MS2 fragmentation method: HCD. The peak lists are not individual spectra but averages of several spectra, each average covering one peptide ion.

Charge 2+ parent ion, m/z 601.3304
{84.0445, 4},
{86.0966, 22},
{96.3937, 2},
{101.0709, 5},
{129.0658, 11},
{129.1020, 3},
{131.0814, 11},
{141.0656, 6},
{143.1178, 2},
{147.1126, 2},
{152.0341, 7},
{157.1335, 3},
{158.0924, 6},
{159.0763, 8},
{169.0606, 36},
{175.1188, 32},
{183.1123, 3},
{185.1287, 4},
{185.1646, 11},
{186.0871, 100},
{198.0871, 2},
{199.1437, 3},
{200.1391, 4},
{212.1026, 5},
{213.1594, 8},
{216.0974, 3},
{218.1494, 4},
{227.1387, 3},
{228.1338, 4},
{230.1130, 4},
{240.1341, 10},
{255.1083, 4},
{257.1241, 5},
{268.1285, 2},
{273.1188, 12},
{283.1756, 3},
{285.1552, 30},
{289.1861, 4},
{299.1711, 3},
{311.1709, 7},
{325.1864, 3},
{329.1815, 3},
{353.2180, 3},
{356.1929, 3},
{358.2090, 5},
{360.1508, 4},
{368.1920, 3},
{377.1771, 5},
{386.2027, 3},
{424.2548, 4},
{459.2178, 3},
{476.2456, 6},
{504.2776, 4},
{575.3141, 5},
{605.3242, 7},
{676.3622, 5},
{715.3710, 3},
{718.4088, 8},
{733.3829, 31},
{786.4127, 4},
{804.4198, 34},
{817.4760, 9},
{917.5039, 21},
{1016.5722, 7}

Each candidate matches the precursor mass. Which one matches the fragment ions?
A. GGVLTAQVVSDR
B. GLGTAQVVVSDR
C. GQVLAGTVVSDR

Choice C, GQVLAGTVVSDR.

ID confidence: near certain, 99%
Peak labels: 175.1188 y1, 377.1771 y3, 476.2456 y4, 575.3141 y5, 676.3622 y6, 733.3829 y7, 804.4198 y8, 917.5039 y9, 1016.5722 y10, 186.0871 b2, 285.1552 b3, 273.1188 y2-NH3, 360.1508 y3-NH3, 459.2178 y4-NH3, 715.3710 y7-H2O, 786.4127 y8-H2O, 169.0606 b2-NH3, 268.1285 b3-NH3, 158.0924 a2, 129.0658 int(AG), 131.0814 int(GT-CO), 141.0656 int(GT-H2O), 157.1335 int(LA-CO), 159.0763 int(GT), 185.1287 int(LA), 185.1646 int(VL-CO), 199.1437 int(VV), 200.1391 int(QV-CO), 212.1026 int(AGT-H2O), 213.1594 int(VL), 228.1338 int(QV), 230.1130 int(AGT), 329.1815 int(AGTV), 84.0445 immonium Q-NH3, 86.0966 immonium L/I, 101.0709 immonium Q